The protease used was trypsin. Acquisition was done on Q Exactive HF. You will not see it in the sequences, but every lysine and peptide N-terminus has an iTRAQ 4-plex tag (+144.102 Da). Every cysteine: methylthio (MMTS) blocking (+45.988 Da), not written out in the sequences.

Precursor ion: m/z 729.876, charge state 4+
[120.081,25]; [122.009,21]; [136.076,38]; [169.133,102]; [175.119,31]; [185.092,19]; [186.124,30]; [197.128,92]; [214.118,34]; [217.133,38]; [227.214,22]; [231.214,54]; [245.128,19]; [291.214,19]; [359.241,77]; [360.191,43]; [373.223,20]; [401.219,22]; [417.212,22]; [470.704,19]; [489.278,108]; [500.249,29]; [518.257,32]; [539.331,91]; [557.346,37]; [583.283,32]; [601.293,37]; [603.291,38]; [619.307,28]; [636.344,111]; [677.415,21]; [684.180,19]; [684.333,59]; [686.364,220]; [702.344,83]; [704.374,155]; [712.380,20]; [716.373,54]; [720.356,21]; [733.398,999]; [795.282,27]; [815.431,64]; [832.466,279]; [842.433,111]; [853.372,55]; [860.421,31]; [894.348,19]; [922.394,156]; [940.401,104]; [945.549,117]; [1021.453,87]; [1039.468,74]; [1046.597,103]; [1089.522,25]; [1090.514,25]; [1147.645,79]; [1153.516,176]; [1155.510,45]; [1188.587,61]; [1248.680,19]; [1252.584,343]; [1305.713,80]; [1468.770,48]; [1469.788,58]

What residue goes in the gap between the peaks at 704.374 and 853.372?
Observed 148.998, residue mass 148.997, matched to cysteine (C) with methylthio (MMTS) blocking.

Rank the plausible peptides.
- TLPTM[+15.9949]CSVNVPVYGTTTIVPFGVGTR (prob. 99%)

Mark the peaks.
imm F 120.08; imm Y 136.08; internal VP-CO 169.13; y1 175.12; internal VN-CO 186.12; internal VP 197.13; internal VN 214.12; internal PF-CO 217.13; internal PF 245.13; b2 359.24; internal PVY 360.19; internal VPFG 401.22; internal PVYG 417.21; y5 489.28; internal PVYGT 518.26; b4-H2O 539.33; b4 557.35; internal PVYGTT 619.31; y6 636.34; b5-H2O 686.36; b5 704.37; y7-NH3 716.37; y7 733.40; y8-NH3 815.43; y8 832.47; b6 853.37; b7-H2O 922.39; b7 940.40; y9 945.55; b8-H2O 1021.45; b8 1039.47; y10 1046.60; b9-CH4SO 1089.52; y11 1147.65; b9 1153.52; b10-CH4SO 1188.59; y12 1248.68; b10 1252.58; y13 1305.71; y14 1468.77

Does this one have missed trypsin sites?
No.

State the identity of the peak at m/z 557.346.
That peak, m/z 557.346, is b4: the first 4 residues (TLPT), charge 1+.